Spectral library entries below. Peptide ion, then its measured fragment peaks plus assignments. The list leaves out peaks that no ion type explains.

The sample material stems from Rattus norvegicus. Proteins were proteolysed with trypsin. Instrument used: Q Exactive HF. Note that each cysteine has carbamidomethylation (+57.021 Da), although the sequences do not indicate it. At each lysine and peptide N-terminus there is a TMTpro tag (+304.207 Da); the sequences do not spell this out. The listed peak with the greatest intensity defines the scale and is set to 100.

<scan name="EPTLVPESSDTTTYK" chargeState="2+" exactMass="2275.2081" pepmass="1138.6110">
<x>294.181 305.214 312.192 406.262 411.260 434.257 451.320 516.193 614.383 632.357 715.431 717.446 727.431 745.441 816.473 816.517 844.509 917.525 1032.553 1070.605 1119.585 1206.617 1335.661 1359.696 1414.701 1432.712 1531.781 1644.858 1842.965 2276.213</x>
<y>4 7 6 11 3 75 21 3 17 17 16 14 6 57 5 7 78 18 5 3 7 11 3 4 10 100 12 4 15 48</y>
<annotation>"internal PTL-H2O" "tag ion" "internal PTL" "a1" "internal PTLV" "b1" "y1" "internal PESSD" "y2" "b3" "y3" "a4" "b4-H2O" "b4" "y4" "a5" "b5" "y5" "y6" "b7" "y7" "y8" "y9" "b10" "y10-H2O" "y10" "y11" "y12" "y14" "parent"</annotation>
</scan>
Reliability: 99%